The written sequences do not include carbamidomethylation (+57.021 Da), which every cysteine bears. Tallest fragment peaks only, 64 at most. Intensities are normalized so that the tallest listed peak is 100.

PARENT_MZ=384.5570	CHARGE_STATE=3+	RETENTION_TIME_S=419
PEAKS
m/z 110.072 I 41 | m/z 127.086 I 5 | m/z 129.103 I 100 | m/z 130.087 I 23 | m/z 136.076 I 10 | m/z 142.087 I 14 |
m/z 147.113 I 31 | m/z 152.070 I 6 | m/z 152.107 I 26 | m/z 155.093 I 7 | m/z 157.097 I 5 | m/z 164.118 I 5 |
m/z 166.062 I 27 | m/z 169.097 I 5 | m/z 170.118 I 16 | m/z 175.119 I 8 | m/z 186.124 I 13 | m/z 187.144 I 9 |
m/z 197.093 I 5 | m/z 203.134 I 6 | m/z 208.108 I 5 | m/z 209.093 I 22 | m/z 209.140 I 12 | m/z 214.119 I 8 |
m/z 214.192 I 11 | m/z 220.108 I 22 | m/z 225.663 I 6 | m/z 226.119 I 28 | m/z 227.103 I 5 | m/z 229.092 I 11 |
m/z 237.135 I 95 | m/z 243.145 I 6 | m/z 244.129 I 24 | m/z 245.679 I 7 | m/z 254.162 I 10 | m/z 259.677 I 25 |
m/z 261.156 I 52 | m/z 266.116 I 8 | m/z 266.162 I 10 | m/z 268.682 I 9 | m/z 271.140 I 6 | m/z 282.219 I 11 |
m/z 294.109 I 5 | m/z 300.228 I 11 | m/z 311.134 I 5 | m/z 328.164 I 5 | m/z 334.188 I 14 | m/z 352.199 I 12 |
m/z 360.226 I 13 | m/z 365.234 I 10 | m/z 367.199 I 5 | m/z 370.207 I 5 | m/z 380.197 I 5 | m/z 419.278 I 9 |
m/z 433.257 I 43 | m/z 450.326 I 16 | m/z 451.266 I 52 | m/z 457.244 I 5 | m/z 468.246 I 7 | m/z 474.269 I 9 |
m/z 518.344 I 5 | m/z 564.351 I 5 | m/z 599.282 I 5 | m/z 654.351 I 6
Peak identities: 147.113: y1+ +K, 261.156: y2+ +N, 360.226: y3+ +V, 474.269: y4+ +N, 237.135: b2+ +VH, 451.266: b3+ +K(hib), 564.351: b4+ +I, 129.103: y1-H2O+, 130.087: y1-NH3+, 243.145: y2-H2O+, 244.129: y2-NH3+, 457.244: y4-NH3+, 433.257: b3-H2O+, 209.140: a2+, 186.124: internal NV-CO, 214.119: internal NV, 229.092: internal NN, 328.164: internal NNV, 352.199: internal HK(hib), 110.072: imm. H
Possible peptides:
* VHK(hib)INNVNK | very likely
Modifications: hydroxyisobutyrylation on K3; Formula: C50H86N16O15; Theoretical neutral mass: 1150.6459 Da; Mass error: +2.9 ppm; Intensity explained: 56%; Backbone bonds with an ion: 7 of 8; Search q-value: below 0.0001; Source protein: Alpha-actinin-4 (Actn4, P57780); Location: 107-115; Protein's organism: Mus musculus; Residues whose order the peaks leave open: V1-H2

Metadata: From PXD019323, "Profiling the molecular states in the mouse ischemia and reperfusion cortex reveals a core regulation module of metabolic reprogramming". This sample is of Mus musculus origin. Protein digestion was performed with trypsin. These are HCD spectra acquired on Q Exactive Plus.